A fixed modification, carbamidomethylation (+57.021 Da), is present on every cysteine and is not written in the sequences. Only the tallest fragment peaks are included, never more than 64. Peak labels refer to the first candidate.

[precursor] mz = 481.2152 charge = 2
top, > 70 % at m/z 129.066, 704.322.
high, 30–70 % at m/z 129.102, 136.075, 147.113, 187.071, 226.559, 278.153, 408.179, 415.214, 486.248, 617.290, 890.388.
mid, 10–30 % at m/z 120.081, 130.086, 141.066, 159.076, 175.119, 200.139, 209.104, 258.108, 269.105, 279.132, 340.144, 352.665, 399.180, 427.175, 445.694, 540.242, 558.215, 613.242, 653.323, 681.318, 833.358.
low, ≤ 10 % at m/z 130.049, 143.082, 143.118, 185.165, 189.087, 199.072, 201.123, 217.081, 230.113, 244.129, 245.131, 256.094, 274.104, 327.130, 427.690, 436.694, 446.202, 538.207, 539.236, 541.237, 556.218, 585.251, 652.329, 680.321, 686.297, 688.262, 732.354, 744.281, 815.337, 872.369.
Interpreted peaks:
y1: 147.113
y2: 278.153
y3: 415.214
y4: 486.248
y5: 617.290
y6: 704.322
y6²⁺: 352.665
y7: 833.358
y8: 890.388
y8²⁺: 445.694
b2: 129.066
b3: 258.108
y1-H2O: 129.102
y1-NH3: 130.086
y7-H2O²⁺: 408.179
y8-H2O: 872.369
y8-H2O²⁺: 436.694
b4-H2O: 327.130
a3: 230.113
int GE-CO: 159.076
int GE: 187.071
int ES-CO: 189.087
int ES-H2O: 199.072
int AH: 209.104
int ES: 217.081
int GES-H2O: 256.094
int HM: 269.105
int GES: 274.104
int MAH: 340.144
int SMAH: 427.175
Best match: AGESMAHMK (prob. 99%)
Modifications: none; Calculated mass: 960.4157 Da; Explained intensity: 66%; Bond coverage: 8 of 8; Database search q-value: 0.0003; Protein match: Rubrerythrin (CBS1_00155, A0ABX5QPG5); Location: 14-22; Protein's organism: Fervidobacterium changbaicum; Cleavage: one end was not made by the enzyme; Stretches of unproven order: none

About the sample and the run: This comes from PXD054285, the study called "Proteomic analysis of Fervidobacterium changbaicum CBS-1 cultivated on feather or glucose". The sample comes from Fervidobacterium changbaicum. Experimental condition: strain: CBS-1; genome: CP026721. enzyme=trypsin. Acquisition was done on Orbitrap Exploris 480.